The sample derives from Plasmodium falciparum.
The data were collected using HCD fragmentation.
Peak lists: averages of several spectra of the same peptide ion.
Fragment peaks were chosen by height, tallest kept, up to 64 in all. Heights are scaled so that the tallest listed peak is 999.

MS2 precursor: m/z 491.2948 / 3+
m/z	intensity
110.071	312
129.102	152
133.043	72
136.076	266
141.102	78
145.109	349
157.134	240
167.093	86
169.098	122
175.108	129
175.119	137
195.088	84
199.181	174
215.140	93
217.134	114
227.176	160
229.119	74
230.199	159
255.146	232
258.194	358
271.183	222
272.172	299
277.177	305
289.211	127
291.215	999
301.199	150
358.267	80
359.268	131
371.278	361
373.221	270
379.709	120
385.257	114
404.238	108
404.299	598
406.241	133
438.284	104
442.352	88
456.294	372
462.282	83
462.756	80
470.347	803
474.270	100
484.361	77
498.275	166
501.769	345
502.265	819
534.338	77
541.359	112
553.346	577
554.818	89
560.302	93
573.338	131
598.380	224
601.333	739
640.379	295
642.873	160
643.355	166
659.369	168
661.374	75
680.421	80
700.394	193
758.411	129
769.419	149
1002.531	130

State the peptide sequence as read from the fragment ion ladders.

The neutral mass of the precursor (m/z 491.2948, 3+) is 1470.863 Da.

The y ladder begins at 19.018 (water plus a proton) and is read from the C-terminus:
y1 291.215: +272.197 = K(+144.10)
y2 404.299: +113.084 = L/I
y3 541.359: +137.060 = H
y4 598.380: +57.021 = G
y 758.411: +160.031 = a gap that may be C + G (this step gives no order)
y 1002.531: +244.120 = a gap that may be F + P, or L/I + M (this step gives no order)
Going from the last y ion to the whole peptide (MH+): 469.34 = a stretch of undetermined residues

b-ion ladder, read starting at the N-terminus, from a single proton (1.007):
b1 258.194: +257.187 = L/I with the terminal +144.10
b2 371.278: +113.084 = L/I
b3 470.347: +99.069 = V

These steps get as far as [+144.1021]-LLV{244.120}{160.031}GHLK[+144.1021], leaving the gaps open. I and L are not distinguished.

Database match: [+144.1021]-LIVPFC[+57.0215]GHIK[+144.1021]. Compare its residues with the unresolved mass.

The gap of 244.120 is PF, calculated 244.121.
The gap of 160.031 is C[+57.0215], calculated 160.031.
The peptide's calculated mass is 1470.862 Da.

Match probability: 99%
Labelled peaks:
mz,ion
110.071,immonium H
133.043,immonium C(cam)
145.109,tag ion
230.199,a1
258.194,b1
271.183,y3(2+)
291.215,y1
371.278,b2
379.709,y5(2+)
404.299,y2
442.352,a3
470.347,b3
501.769,y7(2+)
541.359,y3
598.380,y4
758.411,y5
1002.531,y7